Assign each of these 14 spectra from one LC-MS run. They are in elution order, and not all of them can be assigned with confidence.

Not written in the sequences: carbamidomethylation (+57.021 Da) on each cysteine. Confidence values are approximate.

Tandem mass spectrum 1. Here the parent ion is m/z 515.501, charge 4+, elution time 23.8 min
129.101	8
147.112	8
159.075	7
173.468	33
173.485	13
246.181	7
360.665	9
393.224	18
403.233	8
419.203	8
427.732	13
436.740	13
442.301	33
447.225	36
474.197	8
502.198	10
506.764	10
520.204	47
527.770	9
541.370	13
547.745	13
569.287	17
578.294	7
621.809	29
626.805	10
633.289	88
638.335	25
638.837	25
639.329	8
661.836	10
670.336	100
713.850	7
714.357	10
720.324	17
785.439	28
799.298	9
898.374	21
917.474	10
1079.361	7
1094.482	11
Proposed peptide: KM(+15.99)EDLSPSTHNM(+15.99)DVPVVK (very strong)
What each peak is:
129.101	8	y1-H2O
147.112	8	y1
159.075	7	?
173.468	33	?
173.485	13	?
246.181	7	y2
360.665	9	b6++
393.224	18	?
403.233	8	?
419.203	8	?
427.732	13	?
436.740	13	?
442.301	33	y4
447.225	36	y12+++
474.197	8	?
502.198	10	b4-H2O
506.764	10	?
520.204	47	b4
527.770	9	y9++
541.370	13	y5
547.745	13	?
569.287	17	y10-H2O++
578.294	7	y10++
621.809	29	y11++
626.805	10	?
633.289	88	b5
638.335	25	y12-CH4SO++
638.837	25	y12-CH4SO++ isotope
639.329	8	?
661.836	10	?
670.336	100	y12++
713.850	7	y13++
714.357	10	y13++ isotope
720.324	17	b6
785.439	28	?
799.298	9	?
898.374	21	?
917.474	10	y8
1079.361	7	?
1094.482	11	?

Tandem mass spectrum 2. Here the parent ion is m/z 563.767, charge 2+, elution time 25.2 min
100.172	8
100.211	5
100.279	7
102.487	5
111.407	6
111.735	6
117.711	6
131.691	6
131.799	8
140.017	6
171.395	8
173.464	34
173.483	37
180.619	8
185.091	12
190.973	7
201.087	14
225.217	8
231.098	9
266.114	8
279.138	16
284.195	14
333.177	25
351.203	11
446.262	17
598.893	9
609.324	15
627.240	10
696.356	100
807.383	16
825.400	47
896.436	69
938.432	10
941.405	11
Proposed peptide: ETAESYLGEK (very strong)
What each peak is:
100.172	8	?
100.211	5	?
100.279	7	?
102.487	5	?
111.407	6	?
111.735	6	?
117.711	6	?
131.691	6	?
131.799	8	?
140.017	6	?
171.395	8	?
173.464	34	?
173.483	37	?
180.619	8	?
185.091	12	?
190.973	7	?
201.087	14	int(AE)
225.217	8	?
231.098	9	b2
266.114	8	?
279.138	16	?
284.195	14	?
333.177	25	y3
351.203	11	?
446.262	17	y4
598.893	9	?
609.324	15	y5
627.240	10	?
696.356	100	y6
807.383	16	y7-H2O
825.400	47	y7
896.436	69	y8
938.432	10	?
941.405	11	?

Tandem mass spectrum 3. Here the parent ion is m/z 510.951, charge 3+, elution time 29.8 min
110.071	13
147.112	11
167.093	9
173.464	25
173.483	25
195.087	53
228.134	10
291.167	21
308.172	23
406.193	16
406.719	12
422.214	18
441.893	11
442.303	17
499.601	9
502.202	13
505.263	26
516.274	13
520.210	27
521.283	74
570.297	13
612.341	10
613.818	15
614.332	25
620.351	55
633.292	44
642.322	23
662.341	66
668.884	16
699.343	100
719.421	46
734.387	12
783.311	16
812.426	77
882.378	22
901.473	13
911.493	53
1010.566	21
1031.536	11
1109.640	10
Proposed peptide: GHINVVVIGHVDSGK (very strong)
What each peak is:
110.071	13	immonium H
147.112	11	y1
167.093	9	a2
173.464	25	?
173.483	25	?
195.087	53	b2
228.134	10	int(IN)
291.167	21	y3
308.172	23	b3
406.193	16	y4
406.719	12	y8++
422.214	18	b4
441.893	11	?
442.303	17	?
499.601	9	?
502.202	13	?
505.263	26	y5
516.274	13	?
520.210	27	?
521.283	74	b5
570.297	13	?
612.341	10	y12++
613.818	15	?
614.332	25	?
620.351	55	b6
633.292	44	?
642.322	23	y6
662.341	66	?
668.884	16	y13++
699.343	100	y7
719.421	46	b7
734.387	12	?
783.311	16	?
812.426	77	y8
882.378	22	?
901.473	13	?
911.493	53	y9
1010.566	21	y10
1031.536	11	?
1109.640	10	y11

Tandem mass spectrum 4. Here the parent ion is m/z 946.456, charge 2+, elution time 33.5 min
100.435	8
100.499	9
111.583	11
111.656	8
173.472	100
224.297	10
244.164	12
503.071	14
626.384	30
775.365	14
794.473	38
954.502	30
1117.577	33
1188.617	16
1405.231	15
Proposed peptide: GLNTGGM(+15.99)GAYCPAPIATPK (strong)
What each peak is:
100.435	8	?
100.499	9	?
111.583	11	?
111.656	8	?
173.472	100	?
224.297	10	?
244.164	12	y2
503.071	14	?
626.384	30	y6
775.365	14	?
794.473	38	y8
954.502	30	y9
1117.577	33	?
1188.617	16	?
1405.231	15	?

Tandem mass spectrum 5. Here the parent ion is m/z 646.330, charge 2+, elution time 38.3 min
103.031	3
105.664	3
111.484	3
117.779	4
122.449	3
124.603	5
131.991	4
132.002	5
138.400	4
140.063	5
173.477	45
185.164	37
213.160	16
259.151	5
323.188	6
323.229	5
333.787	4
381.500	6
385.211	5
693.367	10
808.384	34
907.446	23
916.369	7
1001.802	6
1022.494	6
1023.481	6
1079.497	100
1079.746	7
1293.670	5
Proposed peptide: LVGDVDFDNAVK (strong)
What each peak is:
103.031	3	?
105.664	3	?
111.484	3	?
117.779	4	?
122.449	3	?
124.603	5	?
131.991	4	?
132.002	5	?
138.400	4	?
140.063	5	?
173.477	45	?
185.164	37	a2
213.160	16	b2
259.151	5	?
323.188	6	?
323.229	5	?
333.787	4	?
381.500	6	?
385.211	5	b4
693.367	10	y6
808.384	34	y7
907.446	23	y8
916.369	7	?
1001.802	6	?
1022.494	6	y9
1023.481	6	?
1079.497	100	y10
1079.746	7	?
1293.670	5	?

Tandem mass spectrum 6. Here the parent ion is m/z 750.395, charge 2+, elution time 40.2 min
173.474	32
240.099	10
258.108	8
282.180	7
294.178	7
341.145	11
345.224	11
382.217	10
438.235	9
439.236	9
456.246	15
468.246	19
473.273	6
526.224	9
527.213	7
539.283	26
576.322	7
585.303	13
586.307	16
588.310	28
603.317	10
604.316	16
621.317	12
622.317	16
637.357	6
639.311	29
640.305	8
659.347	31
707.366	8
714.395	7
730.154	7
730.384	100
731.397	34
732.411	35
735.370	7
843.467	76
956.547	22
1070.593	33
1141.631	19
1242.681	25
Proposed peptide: EQTANLIAAGADGLR (very strong)
What each peak is:
173.474	32	?
240.099	10	b2-H2O
258.108	8	b2
282.180	7	?
294.178	7	?
341.145	11	b3-H2O
345.224	11	y3
382.217	10	?
438.235	9	?
439.236	9	?
456.246	15	?
468.246	19	?
473.273	6	?
526.224	9	b5-H2O
527.213	7	b5-NH3
539.283	26	?
576.322	7	?
585.303	13	?
586.307	16	?
588.310	28	y6
603.317	10	?
604.316	16	?
621.317	12	?
622.317	16	?
637.357	6	?
639.311	29	b6-H2O
640.305	8	?
659.347	31	y7
707.366	8	?
714.395	7	?
730.154	7	?
730.384	100	y8
731.397	34	?
732.411	35	?
735.370	7	?
843.467	76	y9
956.547	22	y10
1070.593	33	y11
1141.631	19	y12
1242.681	25	y13

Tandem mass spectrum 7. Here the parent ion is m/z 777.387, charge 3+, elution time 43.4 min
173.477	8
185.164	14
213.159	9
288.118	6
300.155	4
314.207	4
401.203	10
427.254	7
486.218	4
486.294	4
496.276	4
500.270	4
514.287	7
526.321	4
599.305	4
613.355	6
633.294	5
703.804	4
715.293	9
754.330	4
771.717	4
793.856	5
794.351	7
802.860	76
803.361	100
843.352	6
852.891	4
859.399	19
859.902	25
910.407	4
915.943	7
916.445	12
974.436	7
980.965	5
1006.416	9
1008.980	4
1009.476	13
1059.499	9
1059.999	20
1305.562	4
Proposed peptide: VLTGELLPTTGEIYQHENCR (very strong)
What each peak is:
173.477	8	?
185.164	14	a2
213.159	9	b2
288.118	6	int(TGE)
300.155	4	int(GEL)
314.207	4	b3
401.203	10	int(LTGE)
427.254	7	?
486.218	4	int(PTTGE)
486.294	4	?
496.276	4	?
500.270	4	b5
514.287	7	?
526.321	4	?
599.305	4	int(PTTGEI)
613.355	6	b6
633.294	5	?
703.804	4	y11++
715.293	9	y5
754.330	4	y12++
771.717	4	prec-NH3+++
793.856	5	y13-H2O++
794.351	7	y13-NH3++
802.860	76	y13++
803.361	100	y13++ isotope
843.352	6	y6
852.891	4	?
859.399	19	y14++
859.902	25	y14++ isotope
910.407	4	?
915.943	7	y15++
916.445	12	y15++ isotope
974.436	7	?
980.965	5	?
1006.416	9	y7
1008.980	4	y17++
1009.476	13	?
1059.499	9	y18++
1059.999	20	y18++ isotope
1305.562	4	y10

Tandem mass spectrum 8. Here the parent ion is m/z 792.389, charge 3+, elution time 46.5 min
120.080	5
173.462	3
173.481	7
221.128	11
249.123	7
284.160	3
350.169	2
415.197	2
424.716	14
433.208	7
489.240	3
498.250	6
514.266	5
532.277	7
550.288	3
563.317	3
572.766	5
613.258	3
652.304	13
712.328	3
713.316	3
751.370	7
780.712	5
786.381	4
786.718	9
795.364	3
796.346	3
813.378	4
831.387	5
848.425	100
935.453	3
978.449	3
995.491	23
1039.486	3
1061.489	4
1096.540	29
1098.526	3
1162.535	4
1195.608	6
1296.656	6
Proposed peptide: TFTTVADNQTTVTFPVYQGER (very strong)
What each peak is:
120.080	5	immonium F
173.462	3	?
173.481	7	?
221.128	11	a2
249.123	7	b2
284.160	3	?
350.169	2	b3
415.197	2	?
424.716	14	y7++
433.208	7	b4-H2O
489.240	3	y4
498.250	6	y8++
514.266	5	?
532.277	7	b5-H2O
550.288	3	b5
563.317	3	?
572.766	5	?
613.258	3	?
652.304	13	y5
712.328	3	?
713.316	3	?
751.370	7	y6
780.712	5	?
786.381	4	prec-H2O+++
786.718	9	prec-NH3+++
795.364	3	?
796.346	3	?
813.378	4	?
831.387	5	?
848.425	100	y7
935.453	3	?
978.449	3	b9
995.491	23	y8
1039.486	3	?
1061.489	4	b10-H2O
1096.540	29	y9
1098.526	3	?
1162.535	4	b11-H2O
1195.608	6	y10
1296.656	6	y11

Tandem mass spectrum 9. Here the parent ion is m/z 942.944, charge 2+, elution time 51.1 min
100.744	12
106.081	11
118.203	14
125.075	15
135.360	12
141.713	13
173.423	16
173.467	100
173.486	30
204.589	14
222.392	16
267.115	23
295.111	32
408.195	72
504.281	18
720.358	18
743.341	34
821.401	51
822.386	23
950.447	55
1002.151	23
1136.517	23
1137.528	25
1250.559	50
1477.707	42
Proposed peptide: M(+15.99)FIGGLNWETTDESLR (very strong)
What each peak is:
100.744	12	?
106.081	11	?
118.203	14	?
125.075	15	?
135.360	12	?
141.713	13	?
173.423	16	?
173.467	100	?
173.486	30	?
204.589	14	?
222.392	16	?
267.115	23	a2
295.111	32	b2
408.195	72	b3
504.281	18	y4
720.358	18	y6
743.341	34	?
821.401	51	y7
822.386	23	?
950.447	55	y8
1002.151	23	?
1136.517	23	y9
1137.528	25	y9 isotope
1250.559	50	y10
1477.707	42	y13

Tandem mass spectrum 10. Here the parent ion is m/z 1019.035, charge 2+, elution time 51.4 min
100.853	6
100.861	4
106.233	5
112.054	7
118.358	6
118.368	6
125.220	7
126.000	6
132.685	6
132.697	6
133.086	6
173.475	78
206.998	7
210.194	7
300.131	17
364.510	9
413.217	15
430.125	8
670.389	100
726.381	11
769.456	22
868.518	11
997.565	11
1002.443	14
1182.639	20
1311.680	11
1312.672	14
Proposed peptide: NGQLVDVEANEVVPGDILR (strong)
What each peak is:
100.853	6	?
100.861	4	?
106.233	5	?
112.054	7	?
118.358	6	?
118.368	6	?
125.220	7	?
126.000	6	?
132.685	6	?
132.697	6	?
133.086	6	?
173.475	78	?
206.998	7	?
210.194	7	?
300.131	17	b3
364.510	9	?
413.217	15	b4
430.125	8	?
670.389	100	y6
726.381	11	b7
769.456	22	y7
868.518	11	y8
997.565	11	y9
1002.443	14	?
1182.639	20	y11
1311.680	11	y12
1312.672	14	?

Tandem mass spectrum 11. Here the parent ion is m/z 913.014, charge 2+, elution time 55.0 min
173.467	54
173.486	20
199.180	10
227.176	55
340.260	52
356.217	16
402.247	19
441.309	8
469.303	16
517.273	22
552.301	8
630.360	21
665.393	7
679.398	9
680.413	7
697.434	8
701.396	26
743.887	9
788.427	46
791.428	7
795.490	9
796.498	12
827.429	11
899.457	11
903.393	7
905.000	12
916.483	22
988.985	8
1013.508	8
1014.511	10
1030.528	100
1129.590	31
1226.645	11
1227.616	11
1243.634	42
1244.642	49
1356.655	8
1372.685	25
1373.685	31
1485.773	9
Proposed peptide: ILLLENVNQSALDNLR (very strong)
What each peak is:
173.467	54	?
173.486	20	?
199.180	10	a2
227.176	55	b2
340.260	52	b3
356.217	16	int(LLE)
402.247	19	y3
441.309	8	?
469.303	16	int(LLLE)
517.273	22	y4
552.301	8	?
630.360	21	y5
665.393	7	?
679.398	9	b6-NH3
680.413	7	?
697.434	8	?
701.396	26	y6
743.887	9	?
788.427	46	y7
791.428	7	?
795.490	9	b7
796.498	12	?
827.429	11	?
899.457	11	y8-NH3
903.393	7	?
905.000	12	?
916.483	22	y8
988.985	8	?
1013.508	8	y9-NH3
1014.511	10	y9-NH3 isotope
1030.528	100	y9
1129.590	31	y10
1226.645	11	?
1227.616	11	?
1243.634	42	y11
1244.642	49	y11 isotope
1356.655	8	?
1372.685	25	y12
1373.685	31	y12 isotope
1485.773	9	y13

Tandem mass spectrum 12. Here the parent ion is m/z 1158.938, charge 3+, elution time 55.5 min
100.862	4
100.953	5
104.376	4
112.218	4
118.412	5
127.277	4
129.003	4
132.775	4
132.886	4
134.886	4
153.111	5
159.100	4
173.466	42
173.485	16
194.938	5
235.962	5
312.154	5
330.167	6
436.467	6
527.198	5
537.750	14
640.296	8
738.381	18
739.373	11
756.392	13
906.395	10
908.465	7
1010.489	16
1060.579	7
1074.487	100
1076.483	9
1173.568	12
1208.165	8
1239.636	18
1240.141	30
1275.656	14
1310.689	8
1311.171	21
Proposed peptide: ESIVNNVVAAPARPGAIAPLDVFVPAGNTGM(+15.99)EPGK (weak)
What each peak is:
100.862	4	?
100.953	5	?
104.376	4	?
112.218	4	?
118.412	5	?
127.277	4	?
129.003	4	?
132.775	4	?
132.886	4	?
134.886	4	?
153.111	5	?
159.100	4	?
173.466	42	?
173.485	16	?
194.938	5	?
235.962	5	?
312.154	5	b3-H2O
330.167	6	b3
436.467	6	?
527.198	5	?
537.750	14	y11++
640.296	8	b6-NH3
738.381	18	b7-H2O
739.373	11	b7-NH3
756.392	13	b7
906.395	10	y9
908.465	7	y18++
1010.489	16	y11-CH4SO
1060.579	7	?
1074.487	100	y11
1076.483	9	?
1173.568	12	y12
1208.165	8	?
1239.636	18	y25++
1240.141	30	y25++ isotope
1275.656	14	?
1310.689	8	y27++
1311.171	21	?

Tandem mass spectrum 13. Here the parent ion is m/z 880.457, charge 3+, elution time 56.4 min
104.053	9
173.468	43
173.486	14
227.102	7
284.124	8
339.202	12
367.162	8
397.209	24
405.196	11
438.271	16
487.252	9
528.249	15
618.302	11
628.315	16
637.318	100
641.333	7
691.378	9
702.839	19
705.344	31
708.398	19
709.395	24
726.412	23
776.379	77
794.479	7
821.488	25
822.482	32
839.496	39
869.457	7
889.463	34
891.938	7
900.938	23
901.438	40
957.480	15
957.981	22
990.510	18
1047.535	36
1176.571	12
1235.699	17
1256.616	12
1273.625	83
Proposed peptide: AALTVGNVLPIGEMPEGTIASNVEEK (strong)
What each peak is:
104.053	9	immonium M
173.468	43	?
173.486	14	?
227.102	7	int(PE)
284.124	8	int(PEG)
339.202	12	b4-H2O
367.162	8	?
397.209	24	int(PIGE)
405.196	11	y3
438.271	16	b5-H2O
487.252	9	y9-NH3++
528.249	15	int(PIGEM)
618.302	11	y5
628.315	16	y12-H2O++
637.318	100	y12++
641.333	7	?
691.378	9	?
702.839	19	y13++
705.344	31	y6
708.398	19	b8-H2O
709.395	24	b8-NH3
726.412	23	b8
776.379	77	y7
794.479	7	?
821.488	25	b9-H2O
822.482	32	b9-NH3
839.496	39	b9
869.457	7	?
889.463	34	y8
891.938	7	y17-H2O++
900.938	23	y17++
901.438	40	y17++ isotope
957.480	15	y18++
957.981	22	y18++ isotope
990.510	18	y9
1047.535	36	y10
1176.571	12	y11
1235.699	17	b13
1256.616	12	y12-NH3
1273.625	83	y12

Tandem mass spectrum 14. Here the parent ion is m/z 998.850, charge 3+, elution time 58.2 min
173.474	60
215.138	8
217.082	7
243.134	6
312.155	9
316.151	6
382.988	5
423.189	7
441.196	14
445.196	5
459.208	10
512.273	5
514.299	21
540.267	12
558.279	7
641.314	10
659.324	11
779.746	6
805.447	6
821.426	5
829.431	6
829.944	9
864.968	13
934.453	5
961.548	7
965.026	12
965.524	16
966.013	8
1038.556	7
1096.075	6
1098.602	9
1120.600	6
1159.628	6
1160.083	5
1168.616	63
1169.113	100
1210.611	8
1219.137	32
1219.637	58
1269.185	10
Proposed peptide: ELSEVTPYFSIAAAFGNVHGVYKPGNVK (strong)
What each peak is:
173.474	60	?
215.138	8	a2
217.082	7	int(SE)
243.134	6	b2
312.155	9	b3-H2O
316.151	6	int(SEV)
382.988	5	?
423.189	7	?
441.196	14	b4-H2O
445.196	5	?
459.208	10	b4
512.273	5	?
514.299	21	y5
540.267	12	b5-H2O
558.279	7	b5
641.314	10	b6-H2O
659.324	11	b6
779.746	6	?
805.447	6	y7
821.426	5	?
829.431	6	?
829.944	9	?
864.968	13	y17++
934.453	5	?
961.548	7	y9
965.026	12	y19++
965.524	16	y19++ isotope
966.013	8	?
1038.556	7	y20++
1096.075	6	?
1098.602	9	y10
1120.600	6	?
1159.628	6	?
1160.083	5	?
1168.616	63	y22++
1169.113	100	y22++ isotope
1210.611	8	y23-NH3++
1219.137	32	y23++
1219.637	58	y23++ isotope
1269.185	10	?

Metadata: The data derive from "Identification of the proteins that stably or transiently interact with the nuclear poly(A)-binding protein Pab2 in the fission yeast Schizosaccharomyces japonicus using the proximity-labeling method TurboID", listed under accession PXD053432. Sample: Schizosaccharomyces japonicus. Cells lysed in RIPA buffer; biotinylated proteins captured on streptavidin beads, trypsin-digested, desalted on SOLAµ plates; label-free nanoLC-MS/MS (Easy-nLC 1200, 60-min C18 gradient) on Orbitrap Fusion; MaxQuant search. Recorded for this sample: material: vegetative cells; genotype: Pab2-TurboID fusion; treatment: bait: Pab2-TurboID proximity labeling; extract: streptavidin enrichment of biotinylated proteins. The enzyme used for digestion was trypsin. Peptides were fragmented with HCD and the spectra were recorded on Orbitrap Fusion.